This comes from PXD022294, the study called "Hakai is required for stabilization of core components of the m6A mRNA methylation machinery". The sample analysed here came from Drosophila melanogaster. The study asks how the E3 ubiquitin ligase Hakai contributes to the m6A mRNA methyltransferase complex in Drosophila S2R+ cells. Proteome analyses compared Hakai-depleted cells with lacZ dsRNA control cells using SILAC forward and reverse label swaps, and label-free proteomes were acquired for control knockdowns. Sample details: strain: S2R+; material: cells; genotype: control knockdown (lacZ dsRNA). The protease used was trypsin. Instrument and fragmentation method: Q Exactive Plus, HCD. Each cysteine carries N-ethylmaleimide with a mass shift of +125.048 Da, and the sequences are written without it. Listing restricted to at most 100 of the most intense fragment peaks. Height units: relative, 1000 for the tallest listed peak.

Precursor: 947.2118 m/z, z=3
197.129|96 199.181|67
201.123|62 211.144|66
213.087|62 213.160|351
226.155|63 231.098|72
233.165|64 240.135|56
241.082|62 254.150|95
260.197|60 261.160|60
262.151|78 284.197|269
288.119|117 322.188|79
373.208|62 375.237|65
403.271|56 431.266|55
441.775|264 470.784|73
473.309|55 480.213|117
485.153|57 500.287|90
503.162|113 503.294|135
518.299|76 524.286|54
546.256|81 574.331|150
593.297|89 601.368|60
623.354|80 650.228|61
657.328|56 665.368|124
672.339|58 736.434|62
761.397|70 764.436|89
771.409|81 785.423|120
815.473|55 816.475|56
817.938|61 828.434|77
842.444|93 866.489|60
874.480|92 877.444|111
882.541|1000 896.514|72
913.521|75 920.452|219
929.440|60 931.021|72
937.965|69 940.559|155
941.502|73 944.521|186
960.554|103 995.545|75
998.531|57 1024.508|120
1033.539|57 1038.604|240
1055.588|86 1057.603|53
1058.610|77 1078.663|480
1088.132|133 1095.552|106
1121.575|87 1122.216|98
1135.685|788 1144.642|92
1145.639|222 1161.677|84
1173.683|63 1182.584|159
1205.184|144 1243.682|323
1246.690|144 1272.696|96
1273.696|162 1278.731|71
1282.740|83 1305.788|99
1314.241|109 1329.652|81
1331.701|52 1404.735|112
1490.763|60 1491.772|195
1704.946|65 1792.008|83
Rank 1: LVAFSFVGVKPEIM(+15.99)GIGPVPAIQNVLK (near certain, 99%)
Modified residues: oxidation on M14
Calculated monoisotopic mass: 2838.6081 Da
Explained intensity: 45%
Cleavages seen: 15 of 26
Source protein: HL08109p (Acaa, Q9VL70)
Position in protein: 281-307
Species: Drosophila melanogaster
Order not fixed by the main ion series: L1-V2, G8-V9, P11-M14, G15-I16, P18-V19, P20-I22, N24-V25, L26-K27
Interpreted peaks:
ion	m/z
int(PV)	197.129
b(2)	213.160
int(KP)	226.155
int(GPV)	254.150
y(2)	260.197
b(3)	284.197
a(4)	403.271
b(4)	431.266
y(8)++	441.775
y(4)	473.309
b(5)-H2O	500.287
b(5)	518.299
int(PAIQN)	524.286
y(5)	601.368
int(PAIQNV)	623.354
int(PEIM(+15.99)GI)	657.328
b(6)	665.368
b(7)	764.436
y(8)	882.541
y(17)++	896.514
y(18)++	960.554
y(20)++	1038.604
y(10)	1078.663
y(21)++	1088.132
y(11)	1135.685
y(22)++	1161.677
y(23)++	1205.184
y(13)	1305.788
y(25)++	1314.241
b(16)	1704.946
y(17)	1792.008